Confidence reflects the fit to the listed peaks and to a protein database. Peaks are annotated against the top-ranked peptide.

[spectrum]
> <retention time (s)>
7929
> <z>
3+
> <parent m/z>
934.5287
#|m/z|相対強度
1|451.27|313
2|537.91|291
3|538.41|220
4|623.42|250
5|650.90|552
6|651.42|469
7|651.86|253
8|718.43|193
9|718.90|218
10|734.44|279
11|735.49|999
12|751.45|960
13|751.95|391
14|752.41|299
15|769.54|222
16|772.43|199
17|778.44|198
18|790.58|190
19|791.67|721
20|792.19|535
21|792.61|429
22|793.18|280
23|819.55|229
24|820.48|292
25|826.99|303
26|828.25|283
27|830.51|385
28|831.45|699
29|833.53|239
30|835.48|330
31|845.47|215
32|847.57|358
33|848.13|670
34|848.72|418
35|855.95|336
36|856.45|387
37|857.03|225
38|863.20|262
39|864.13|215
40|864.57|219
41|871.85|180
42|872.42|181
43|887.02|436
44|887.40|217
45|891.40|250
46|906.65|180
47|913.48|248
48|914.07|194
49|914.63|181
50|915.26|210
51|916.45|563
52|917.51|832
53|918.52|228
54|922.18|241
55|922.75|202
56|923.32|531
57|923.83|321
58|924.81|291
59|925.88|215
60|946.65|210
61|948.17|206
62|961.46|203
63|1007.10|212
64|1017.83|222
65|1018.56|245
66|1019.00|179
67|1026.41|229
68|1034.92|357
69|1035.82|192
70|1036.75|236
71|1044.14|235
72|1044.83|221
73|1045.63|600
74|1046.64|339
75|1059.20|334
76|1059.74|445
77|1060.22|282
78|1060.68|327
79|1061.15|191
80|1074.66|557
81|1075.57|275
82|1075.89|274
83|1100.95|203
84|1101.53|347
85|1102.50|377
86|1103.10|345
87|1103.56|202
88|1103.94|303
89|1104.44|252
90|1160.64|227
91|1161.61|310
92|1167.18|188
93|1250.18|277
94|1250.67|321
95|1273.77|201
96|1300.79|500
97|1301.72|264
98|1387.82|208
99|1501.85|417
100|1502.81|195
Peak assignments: y1 451.27, y7 2+ 537.91, y3 623.42, y9 2+ 650.90, b4 734.44, y4 751.45, b5 833.53, y5 864.57, b14 2+ 913.48, b6 946.65, y16 2+ 1034.92, b7 1045.63, b7 M+1 1046.64, y7 1074.66, y7 M+1 1075.57, b8 1160.64, b19-H2O 2+ 1167.18, b9 1273.77, y9 1300.79, y9 M+1 1301.72, b10 1387.82, b11 1501.85, b11 M+1 1502.81
Proposed peptide: (itraq8)-ISDNVLVDINNPEPLIQTAK(itraq8) (confidence 99%)
Formula: C110[13C]14H209N31[15N]2O39
Calculated mass: 2800.5796 Da
Precursor error: -5.5 ppm
Share of listed intensity explained: 25%
Cleavages seen: 14 of 19
Measured neutral mass: 2800.564 Da
Residues the ladder does not order: I1-N4, P12-E13, T18-A19

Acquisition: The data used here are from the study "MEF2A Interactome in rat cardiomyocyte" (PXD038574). organism=Rattus norvegicus. Conditions of this sample: strain: Sprague Dawley; material: primary neonatal cardiomyocytes; treatment: anti-Flag immunoprecipitation; medium: DMEM/F12 with 10% fetal bovine serum; mixed conditions: 3 Flag-MEF2A transfected and 3 non-transfected control IPs. Proteolysis was carried out with trypsin. The spectra come from Orbitrap Fusion, and fragmentation was by CID. Fragment m/z values are accurate only to about 0.5.